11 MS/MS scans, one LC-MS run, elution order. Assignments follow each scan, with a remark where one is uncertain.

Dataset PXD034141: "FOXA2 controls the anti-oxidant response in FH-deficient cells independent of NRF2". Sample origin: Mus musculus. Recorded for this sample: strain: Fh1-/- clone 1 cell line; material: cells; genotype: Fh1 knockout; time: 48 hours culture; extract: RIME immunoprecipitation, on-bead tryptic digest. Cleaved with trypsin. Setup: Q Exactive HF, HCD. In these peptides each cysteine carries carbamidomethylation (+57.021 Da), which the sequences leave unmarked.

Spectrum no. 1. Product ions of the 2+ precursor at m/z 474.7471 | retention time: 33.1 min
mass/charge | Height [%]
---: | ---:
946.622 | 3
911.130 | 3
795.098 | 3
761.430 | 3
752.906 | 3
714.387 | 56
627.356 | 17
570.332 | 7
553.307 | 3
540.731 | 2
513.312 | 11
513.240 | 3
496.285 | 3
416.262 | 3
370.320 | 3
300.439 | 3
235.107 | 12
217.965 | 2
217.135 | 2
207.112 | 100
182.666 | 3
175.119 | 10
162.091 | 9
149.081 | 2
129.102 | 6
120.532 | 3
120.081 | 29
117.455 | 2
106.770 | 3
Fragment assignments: 207.112 (a2), 714.387 (y8), 120.081 (imm F), 627.356 (y7), 235.107 (b2), 513.312 (y5), 175.119 (y1), 570.332 (y6), 496.285 (y5-NH3), 416.262 (y4), 553.307 (y6-NH3)
Best match: SFSGGPGALR
How sure: near certain, 99%
Modifications: none
Error: -3.0 ppm
Bond coverage: 6 of 9
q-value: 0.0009
Protein's organism: Mus musculus
Order not fixed by the main ion series: S1-F2, G7-L9

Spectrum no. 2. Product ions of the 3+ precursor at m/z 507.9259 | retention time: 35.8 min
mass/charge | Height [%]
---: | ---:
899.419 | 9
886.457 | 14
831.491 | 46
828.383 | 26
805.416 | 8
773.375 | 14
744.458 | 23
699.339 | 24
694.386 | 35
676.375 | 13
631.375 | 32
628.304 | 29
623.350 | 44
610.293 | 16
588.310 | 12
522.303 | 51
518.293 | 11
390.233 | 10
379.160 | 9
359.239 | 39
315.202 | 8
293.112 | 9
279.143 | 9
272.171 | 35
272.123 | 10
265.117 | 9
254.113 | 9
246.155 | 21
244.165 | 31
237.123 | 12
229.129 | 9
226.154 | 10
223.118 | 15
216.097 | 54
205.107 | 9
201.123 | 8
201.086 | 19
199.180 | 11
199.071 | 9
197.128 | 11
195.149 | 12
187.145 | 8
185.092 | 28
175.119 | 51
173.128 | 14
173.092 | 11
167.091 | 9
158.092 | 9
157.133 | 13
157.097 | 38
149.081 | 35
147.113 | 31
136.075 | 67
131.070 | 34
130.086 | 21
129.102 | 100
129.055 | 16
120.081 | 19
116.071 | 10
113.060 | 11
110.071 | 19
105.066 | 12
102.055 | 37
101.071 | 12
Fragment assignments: 136.075 (imm Y), 522.303 (y4), 175.119 (y1), 623.350 (y5), 359.239 (y3), 102.055 (imm E), 694.386 (y6), 628.304 (b4), 828.383 (b6), 699.339 (b5), 246.155 (y2), 610.293 (b4-H2O), 676.375 (y6-H2O), 272.123 (internal AEA), 254.113 (internal AEA-H2O), 229.129 (y2-NH3), 158.092 (y1-NH3), 899.419 (b7), 805.416 (y7-H2O)
Best match: NRK(glut)DAEATYLAR
How sure: very likely, 90%
Modifications: glutarylation on K3
Error: -1.6 ppm
Bond coverage: 8 of 11
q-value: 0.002
Protein's organism: Mus musculus
Order not fixed by the main ion series: N1-D4

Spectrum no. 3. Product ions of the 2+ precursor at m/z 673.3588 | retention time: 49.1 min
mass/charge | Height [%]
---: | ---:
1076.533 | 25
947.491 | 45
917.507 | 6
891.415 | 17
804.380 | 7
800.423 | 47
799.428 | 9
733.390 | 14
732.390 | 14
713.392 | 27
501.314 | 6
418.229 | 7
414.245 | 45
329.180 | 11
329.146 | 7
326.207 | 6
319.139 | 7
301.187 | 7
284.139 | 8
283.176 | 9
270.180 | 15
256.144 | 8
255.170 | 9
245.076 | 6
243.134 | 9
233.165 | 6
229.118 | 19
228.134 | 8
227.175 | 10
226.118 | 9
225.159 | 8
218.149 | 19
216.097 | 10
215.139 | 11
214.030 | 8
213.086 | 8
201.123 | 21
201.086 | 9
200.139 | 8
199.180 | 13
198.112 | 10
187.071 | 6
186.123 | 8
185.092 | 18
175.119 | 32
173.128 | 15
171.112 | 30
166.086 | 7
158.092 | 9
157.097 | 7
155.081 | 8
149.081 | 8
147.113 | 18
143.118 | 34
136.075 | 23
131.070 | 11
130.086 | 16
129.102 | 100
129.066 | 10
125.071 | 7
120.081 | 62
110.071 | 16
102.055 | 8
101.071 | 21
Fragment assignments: 120.081 (imm F), 800.423 (y7), 947.491 (y8), 414.245 (y4), 143.118 (a2), 175.119 (y1), 171.112 (b2), 713.392 (y6), 1076.533 (y9), 270.180 (b3), 158.092 (y1-NH3), 102.055 (imm E)
Best match: GIVEFSGK(glut)PAAR
How sure: very likely, 90%
Modifications: glutarylation on K8
Error: -0.5 ppm
Bond coverage: 7 of 11
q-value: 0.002
Protein's organism: Mus musculus
Order not fixed by the main ion series: G1-I2, G7-K8, P9-A11

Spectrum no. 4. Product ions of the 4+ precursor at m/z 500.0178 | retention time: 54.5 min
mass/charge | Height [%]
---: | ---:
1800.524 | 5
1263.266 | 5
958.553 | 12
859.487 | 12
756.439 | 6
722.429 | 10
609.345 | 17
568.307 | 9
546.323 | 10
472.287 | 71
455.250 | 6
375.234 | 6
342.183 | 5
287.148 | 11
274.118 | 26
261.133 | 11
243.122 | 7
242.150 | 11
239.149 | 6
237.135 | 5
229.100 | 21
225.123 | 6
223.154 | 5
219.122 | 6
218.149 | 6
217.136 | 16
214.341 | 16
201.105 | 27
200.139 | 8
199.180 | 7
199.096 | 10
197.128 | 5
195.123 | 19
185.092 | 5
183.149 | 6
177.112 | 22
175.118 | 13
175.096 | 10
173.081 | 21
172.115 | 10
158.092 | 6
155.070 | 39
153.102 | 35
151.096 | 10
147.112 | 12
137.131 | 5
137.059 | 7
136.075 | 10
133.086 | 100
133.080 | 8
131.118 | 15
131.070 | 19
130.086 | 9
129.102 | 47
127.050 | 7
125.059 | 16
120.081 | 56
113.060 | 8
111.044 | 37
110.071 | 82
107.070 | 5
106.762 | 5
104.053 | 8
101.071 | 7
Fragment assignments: 110.071 (imm H), 472.287 (y4), 120.081 (imm F), 201.105 (a2), 229.100 (b2), 609.345 (y5), 175.118 (y1), 958.553 (y8), 859.487 (y7), 722.429 (y6), 104.053 (imm M), 101.071 (imm Q), 375.234 (y3), 158.092 (y1-NH3), 342.183 (b3)
Best match: PMIQAFDHVVHLHPLSR
How sure: near certain, 99%
Modifications: none
Error: -2.2 ppm
Bond coverage: 9 of 16
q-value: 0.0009
Protein's organism: Mus musculus
Order not fixed by the main ion series: P1-M2, Q4-V9, L15-S16

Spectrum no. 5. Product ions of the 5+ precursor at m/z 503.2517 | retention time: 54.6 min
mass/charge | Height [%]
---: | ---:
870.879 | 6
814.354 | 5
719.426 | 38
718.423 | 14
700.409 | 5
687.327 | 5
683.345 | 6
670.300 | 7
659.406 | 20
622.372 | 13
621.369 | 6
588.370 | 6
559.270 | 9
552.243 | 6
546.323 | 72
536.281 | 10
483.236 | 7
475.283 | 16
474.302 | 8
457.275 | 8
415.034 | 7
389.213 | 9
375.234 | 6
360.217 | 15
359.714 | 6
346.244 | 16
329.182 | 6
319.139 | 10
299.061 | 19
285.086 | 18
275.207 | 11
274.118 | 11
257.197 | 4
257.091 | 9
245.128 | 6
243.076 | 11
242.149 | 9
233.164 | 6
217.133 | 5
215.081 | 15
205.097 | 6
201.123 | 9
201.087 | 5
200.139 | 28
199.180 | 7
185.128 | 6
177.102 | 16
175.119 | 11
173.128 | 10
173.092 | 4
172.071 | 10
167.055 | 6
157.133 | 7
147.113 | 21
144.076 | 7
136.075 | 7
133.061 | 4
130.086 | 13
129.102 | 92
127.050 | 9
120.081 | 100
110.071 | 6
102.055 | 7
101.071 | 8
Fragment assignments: 120.081 (imm F), 129.102 (y1-H2O), 546.323 (y5), 147.113 (y1), 659.406 (y6), 475.283 (y4), 346.244 (y3), 130.086 (y1-NH3), 275.207 (y2), 172.071 (b2), 319.139 (b3), 457.275 (y4-H2O), 101.071 (imm Q), 144.076 (a2), 102.055 (imm E), 329.182 (internal IQS), 870.879 (b16^2), 257.197 (y2-H2O)
Best match: NGFIQSLKDDPSQSANLLAEAKK, carrying a calcium ion in place of two protons (+37.947 Da) at an undetermined site
How sure: toss-up, 40%

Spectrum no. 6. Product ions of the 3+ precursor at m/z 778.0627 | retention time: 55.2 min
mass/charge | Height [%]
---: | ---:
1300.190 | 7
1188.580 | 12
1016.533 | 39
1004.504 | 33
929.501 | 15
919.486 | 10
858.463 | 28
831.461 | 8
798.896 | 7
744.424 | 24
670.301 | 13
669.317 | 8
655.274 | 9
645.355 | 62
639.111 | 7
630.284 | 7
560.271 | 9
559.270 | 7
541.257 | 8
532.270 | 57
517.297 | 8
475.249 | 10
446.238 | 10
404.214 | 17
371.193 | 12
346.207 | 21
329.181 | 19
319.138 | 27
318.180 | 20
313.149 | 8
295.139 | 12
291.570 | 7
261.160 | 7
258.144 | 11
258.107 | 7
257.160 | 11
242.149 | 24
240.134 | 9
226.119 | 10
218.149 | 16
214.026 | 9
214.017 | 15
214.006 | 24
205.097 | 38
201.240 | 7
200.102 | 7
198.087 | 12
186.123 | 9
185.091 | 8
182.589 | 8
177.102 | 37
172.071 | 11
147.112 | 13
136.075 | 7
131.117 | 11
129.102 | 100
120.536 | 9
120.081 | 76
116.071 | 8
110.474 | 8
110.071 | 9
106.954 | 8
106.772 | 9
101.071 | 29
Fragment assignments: 129.102 (y1-H2O), 120.081 (imm F), 645.355 (y6), 532.270 (y5), 1016.533 (y10), 205.097 (b2), 177.102 (a2), 1004.504 (b9), 101.071 (imm Q), 858.463 (y8), 744.424 (y7), 242.149 (internal IQ), 346.207 (y3), 318.180 (b3), 329.181 (y3-NH3), 929.501 (y9), 147.112 (y1), 371.193 (internal LGEA), 1188.580 (b11), 295.139 (internal PSQ-H2O), 258.144 (y2-NH3), 257.160 (y2-H2O), 446.238 (b4), 475.249 (y4), 313.149 (internal PSQ), 185.091 (internal PS), 261.160 (internal FI), 258.107 (internal GEA), 200.102 (internal AQ)
Best match: GFIQSLKDDPSQSANVLGEAQK
How sure: near certain, 99%
Modifications: none
Error: -1.9 ppm
Bond coverage: 14 of 21
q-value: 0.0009
Protein's organism: Staphylococcus aureus
Order not fixed by the main ion series: G1-F2, S5-D9, P10-S11, A20-Q21

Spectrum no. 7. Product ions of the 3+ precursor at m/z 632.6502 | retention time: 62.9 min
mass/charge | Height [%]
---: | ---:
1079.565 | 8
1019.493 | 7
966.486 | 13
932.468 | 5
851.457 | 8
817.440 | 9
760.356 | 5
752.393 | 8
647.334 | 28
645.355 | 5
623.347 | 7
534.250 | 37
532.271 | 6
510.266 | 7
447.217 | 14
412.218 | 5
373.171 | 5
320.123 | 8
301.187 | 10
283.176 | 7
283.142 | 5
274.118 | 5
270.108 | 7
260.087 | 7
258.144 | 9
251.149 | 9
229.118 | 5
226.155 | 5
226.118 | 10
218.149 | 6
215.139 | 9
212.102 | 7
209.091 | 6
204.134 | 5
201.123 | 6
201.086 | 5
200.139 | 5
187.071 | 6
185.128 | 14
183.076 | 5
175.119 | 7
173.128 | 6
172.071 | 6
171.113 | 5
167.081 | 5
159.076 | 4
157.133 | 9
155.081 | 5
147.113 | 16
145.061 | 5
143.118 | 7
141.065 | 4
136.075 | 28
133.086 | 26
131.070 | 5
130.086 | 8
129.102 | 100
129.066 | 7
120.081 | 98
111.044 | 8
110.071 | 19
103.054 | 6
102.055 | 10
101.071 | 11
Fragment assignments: 129.102 (y1-H2O), 120.081 (imm F), 534.250 (y5), 647.334 (y6), 147.113 (y1), 447.217 (y4), 102.055 (imm E), 817.440 (y8), 258.144 (y2-H2O), 130.086 (y1-NH3), 1019.493 (y10), 260.087 (internal SDG), 373.171 (y3-NH3), 760.356 (b9-H2O), 932.468 (y9)
Best match: GGSFSGTLAVSDGLLSGNEK
How sure: very likely, 90%
Modifications: none
Error: +0.8 ppm
Bond coverage: 7 of 19
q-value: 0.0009
Protein's organism: Mus musculus
Order not fixed by the main ion series: G1-V10, G13-L14, G17-E19

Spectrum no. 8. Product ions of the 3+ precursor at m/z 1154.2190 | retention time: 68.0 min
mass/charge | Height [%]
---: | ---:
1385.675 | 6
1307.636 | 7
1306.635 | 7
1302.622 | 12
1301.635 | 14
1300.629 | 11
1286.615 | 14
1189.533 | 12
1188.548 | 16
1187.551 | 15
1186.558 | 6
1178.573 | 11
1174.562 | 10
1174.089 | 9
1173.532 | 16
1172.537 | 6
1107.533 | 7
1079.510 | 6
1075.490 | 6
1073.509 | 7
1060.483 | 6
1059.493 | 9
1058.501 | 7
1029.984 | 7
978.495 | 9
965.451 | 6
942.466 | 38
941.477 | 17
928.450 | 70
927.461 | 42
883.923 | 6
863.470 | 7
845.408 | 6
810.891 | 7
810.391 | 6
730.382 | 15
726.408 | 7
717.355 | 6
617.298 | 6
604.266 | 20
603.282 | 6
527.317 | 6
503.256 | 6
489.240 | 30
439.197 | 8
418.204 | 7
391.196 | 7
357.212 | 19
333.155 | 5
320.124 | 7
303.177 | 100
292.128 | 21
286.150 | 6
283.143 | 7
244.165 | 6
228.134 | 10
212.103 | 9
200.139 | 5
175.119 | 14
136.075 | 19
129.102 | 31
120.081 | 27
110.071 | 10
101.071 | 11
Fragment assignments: 129.102 (y1-H2O), 120.081 (imm F), 1173.532 (y26^2), 1301.635 (b29-NH3^2), 1286.615 (b14), 1302.622 (y28-NH3^2), 101.071 (imm Q), 1079.510 (y12-H2O), 617.298 (y14-H2O^2)
Best match: GQ(deam)AGEPGIAGFKGDQGPKGETGPAGPQGAPGPAGEEGK at M+1
How sure: long shot, 30%
Runners-up: GQAGEPGIAGFKGDQGPKGETGPAGPQGAPGPAGEEGK at M+2 [long shot, 15%]

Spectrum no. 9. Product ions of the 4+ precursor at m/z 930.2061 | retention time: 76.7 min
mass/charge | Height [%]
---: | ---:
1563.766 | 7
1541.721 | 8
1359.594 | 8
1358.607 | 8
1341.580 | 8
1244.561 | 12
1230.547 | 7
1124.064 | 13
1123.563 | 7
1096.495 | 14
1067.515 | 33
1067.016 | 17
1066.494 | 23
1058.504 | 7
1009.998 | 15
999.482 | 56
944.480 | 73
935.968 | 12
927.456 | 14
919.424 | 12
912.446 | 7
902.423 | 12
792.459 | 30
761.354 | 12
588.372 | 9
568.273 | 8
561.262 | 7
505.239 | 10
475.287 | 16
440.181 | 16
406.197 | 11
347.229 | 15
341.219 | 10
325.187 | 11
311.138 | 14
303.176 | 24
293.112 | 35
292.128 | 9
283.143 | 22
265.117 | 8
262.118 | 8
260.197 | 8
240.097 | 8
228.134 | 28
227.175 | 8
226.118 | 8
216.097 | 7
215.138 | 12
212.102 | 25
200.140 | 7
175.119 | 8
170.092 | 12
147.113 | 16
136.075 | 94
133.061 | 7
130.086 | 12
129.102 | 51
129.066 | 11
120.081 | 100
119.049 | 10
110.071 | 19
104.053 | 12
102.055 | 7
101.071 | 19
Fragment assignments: 120.081 (imm F), 136.075 (imm Y), 944.480 (y16^2), 129.102 (y1-H2O), 293.112 (internal YE), 1067.515 (y18^2 iso1), 792.459 (y7), 228.134 (internal LN), 212.102 (internal PN), 1066.494 (b9), 283.143 (internal FY-CO), 101.071 (imm Q), 1067.016 (y18^2), 440.181 (internal FYE), 147.113 (y1), 475.287 (y4), 347.229 (y3), 1009.998 (y17^2), 311.138 (internal FY), 1124.064 (y19^2 iso1), 104.053 (imm M), 919.424 (b8), 130.086 (y1-NH3), 761.354 (b6), 935.968 (y16-NH3^2), 325.187 (internal PNL), 406.197 (internal YEI), 341.219 (internal ILN), 505.239 (b4), 588.372 (y5), 1341.580 (b11-NH3), 265.117 (internal YE-CO), 260.197 (y2), 1358.607 (b11), 568.273 (internal PNLNE), 227.175 (internal IL), 262.118 (b2), 216.097 (internal QS), 200.140 (internal LN-CO), 102.055 (imm E), 1058.504 (y18-NH3^2), 1563.766 (y13), 1123.563 (y19^2)
Best match: FNKDQQSAFYEILNMPNLNEEQRN(deam)GFIQSLK at M+1
How sure: likely, 80%
Runners-up: FNKDQQSAFYEILNMPNLN(deam)EEQRNGFIQSLK at M+1 [long shot, 5%]
Protein's organism: Staphylococcus aureus

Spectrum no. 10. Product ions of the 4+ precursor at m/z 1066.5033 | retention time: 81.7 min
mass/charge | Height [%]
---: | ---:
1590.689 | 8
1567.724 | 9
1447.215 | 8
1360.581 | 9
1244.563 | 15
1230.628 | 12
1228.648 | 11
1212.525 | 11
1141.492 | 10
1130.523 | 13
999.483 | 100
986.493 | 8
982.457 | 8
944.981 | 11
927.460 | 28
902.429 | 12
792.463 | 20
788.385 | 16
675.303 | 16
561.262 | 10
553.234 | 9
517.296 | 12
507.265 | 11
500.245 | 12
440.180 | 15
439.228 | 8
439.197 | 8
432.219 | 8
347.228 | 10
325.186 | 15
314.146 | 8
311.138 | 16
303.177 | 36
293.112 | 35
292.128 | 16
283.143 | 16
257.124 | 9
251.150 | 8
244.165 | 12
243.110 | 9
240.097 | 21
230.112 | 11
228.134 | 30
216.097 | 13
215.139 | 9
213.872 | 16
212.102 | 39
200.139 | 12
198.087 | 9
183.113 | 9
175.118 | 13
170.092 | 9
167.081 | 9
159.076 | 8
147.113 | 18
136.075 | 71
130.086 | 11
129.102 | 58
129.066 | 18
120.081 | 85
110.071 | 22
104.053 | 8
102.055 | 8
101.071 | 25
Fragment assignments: 120.081 (imm F), 129.102 (y1-H2O), 101.071 (imm Q), 110.071 (imm H), 147.113 (y1), 216.097 (b2), 200.139 (y2-H2O), 1212.525 (y23^2), 130.086 (y1-NH3), 198.087 (b2-H2O), 102.055 (imm E)
Best match: TNTNDIQNSSLRNHLGASESSVSVSDFQVNQGDSHTSQAK at M+3
How sure: toss-up, 40%

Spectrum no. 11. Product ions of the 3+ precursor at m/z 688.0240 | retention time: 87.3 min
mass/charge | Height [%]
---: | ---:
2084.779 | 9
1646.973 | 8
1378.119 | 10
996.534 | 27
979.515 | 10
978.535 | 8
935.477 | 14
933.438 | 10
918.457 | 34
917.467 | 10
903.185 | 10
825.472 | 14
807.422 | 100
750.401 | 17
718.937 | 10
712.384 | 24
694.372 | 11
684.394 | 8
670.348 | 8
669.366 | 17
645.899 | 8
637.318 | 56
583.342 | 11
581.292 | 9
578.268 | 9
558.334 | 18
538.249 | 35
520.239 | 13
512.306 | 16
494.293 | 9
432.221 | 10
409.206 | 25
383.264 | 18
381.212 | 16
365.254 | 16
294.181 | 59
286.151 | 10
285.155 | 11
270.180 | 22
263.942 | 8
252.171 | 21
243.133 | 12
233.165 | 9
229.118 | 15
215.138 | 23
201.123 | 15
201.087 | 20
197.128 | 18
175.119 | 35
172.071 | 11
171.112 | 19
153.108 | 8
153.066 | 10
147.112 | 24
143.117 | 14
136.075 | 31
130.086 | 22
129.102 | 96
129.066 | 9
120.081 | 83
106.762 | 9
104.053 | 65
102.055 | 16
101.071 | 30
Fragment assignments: 807.422 (y7), 129.102 (y1-H2O), 120.081 (imm F), 104.053 (imm M), 294.181 (y2), 637.318 (y5), 538.249 (y4), 918.457 (y8-NH3), 101.071 (imm Q), 996.534 (b9), 409.206 (y3), 147.112 (y1), 712.384 (b6), 215.138 (internal LE-CO), 270.180 (b2), 130.086 (y1-NH3), 252.171 (b2-H2O), 201.087 (internal EA), 171.112 (internal LG), 383.264 (b3), 750.401 (y6), 365.254 (b3-H2O), 512.306 (b4), 102.055 (imm E), 229.118 (internal VE), 201.123 (internal VE-CO), 143.117 (internal LG-CO), 825.472 (b7), 935.477 (y8), 520.239 (y4-H2O), 243.133 (internal LE), 583.342 (b5), 285.155 (internal LGN), 172.071 (internal GN), 694.372 (b6-H2O), 979.515 (b9-NH3), 917.467 (y8-H2O), 494.293 (b4-H2O), 684.394 (a6)
Best match: (fo)-LKLEAELGNMQGLVEDFK
How sure: likely, 80%
Runners-up: LK(fo)LEAELGNMQGLVEDFK [long shot, 10%]
Protein's organism: Mus musculus